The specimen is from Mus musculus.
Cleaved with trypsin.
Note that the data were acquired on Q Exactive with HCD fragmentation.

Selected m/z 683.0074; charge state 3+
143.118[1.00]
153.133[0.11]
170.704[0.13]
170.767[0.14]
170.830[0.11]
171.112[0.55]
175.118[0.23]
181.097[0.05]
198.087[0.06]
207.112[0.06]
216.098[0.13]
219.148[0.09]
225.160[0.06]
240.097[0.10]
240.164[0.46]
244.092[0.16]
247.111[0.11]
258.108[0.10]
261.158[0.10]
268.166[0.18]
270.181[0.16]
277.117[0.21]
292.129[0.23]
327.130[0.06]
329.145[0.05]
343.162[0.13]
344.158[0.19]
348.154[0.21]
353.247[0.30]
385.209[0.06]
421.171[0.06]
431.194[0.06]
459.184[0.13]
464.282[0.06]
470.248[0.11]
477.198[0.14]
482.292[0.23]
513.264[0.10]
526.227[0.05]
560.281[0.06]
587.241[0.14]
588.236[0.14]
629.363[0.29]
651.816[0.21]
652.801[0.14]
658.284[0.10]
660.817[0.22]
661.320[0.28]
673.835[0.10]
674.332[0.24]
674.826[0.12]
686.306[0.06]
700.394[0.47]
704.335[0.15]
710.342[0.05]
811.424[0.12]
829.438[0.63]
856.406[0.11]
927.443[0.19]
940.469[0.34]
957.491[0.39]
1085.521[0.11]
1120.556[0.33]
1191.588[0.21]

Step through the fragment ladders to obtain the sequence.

Neutral mass 2046.000 Da (precursor m/z 683.0074, 3+).

The y series goes from the C-terminus, and its starting value is water plus a proton (19.018):
y1 153.133: +134.115 = K(+6.02)
y2 240.164: +87.031 = S
y3 353.247: +113.083 = L/I
y4 482.292: +129.045 = E
y5 629.363: +147.071 = F
y6 700.394: +71.031 = A
y7 829.438: +129.044 = E
y8 957.491: +128.053 = Q
y9 1120.556: +163.065 = Y
y10 1191.588: +71.032 = A
Mass difference, last y ion to MH+: 855.42 = unidentified residues

b series (read from the N-terminus; start 1.007, a proton):
b2 171.112: +170.105 = possibly A + V, or G + L/I (order not shown)
b3 270.181: +99.069 = V
b4 385.209: +115.028 = D
b5 513.264: +128.055 = Q
b ion 856.406: +343.142 = unidentified residues
b ion 927.443: +71.037 = A

That gives [170.105 Da]VDQ[343.142 Da]AYQEAFELSK[Label:13C(6)]; these steps do not settle the rest. L stands for leucine or isoleucine, which have the same mass.

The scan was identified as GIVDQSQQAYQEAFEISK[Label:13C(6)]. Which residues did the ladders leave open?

Gap 170.105 -> GI (170.106)
Gap 343.142 -> SQQ (343.149)
The whole peptide comes to 2046.000 Da, against 2046.000 measured.

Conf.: 99%
Matched peaks: 153.133: y1 | 240.164: y2 | 353.247: y3 | 482.292: y4 | 629.363: y5 | 700.394: y6 | 829.438: y7 | 957.491: y8 | 1120.556: y9 | 1191.588: y10 | 171.112: b2 | 270.181: b3 | 385.209: b4 | 513.264: b5 | 856.406: b8 | 927.443: b9 | 464.282: y4-H2O | 811.424: y7-H2O | 940.469: y8-NH3 | 470.248: y8-H2O^2 | 651.816: y11-NH3^2 | 710.342: b7-H2O | 143.118: a2 | 198.087: int. QS-H2O | 216.098: int. QS | 240.097: int. QE-H2O | 244.092: int. DQ | 258.108: int. QE | 277.117: int. FE | 292.129: int. YQ | 329.145: int. QEA | 343.162: int. VDQ | 344.158: int. QSQ | 348.154: int. EAF | 421.171: int. YQE | 459.184: int. DQSQ | 477.198: int. EAFE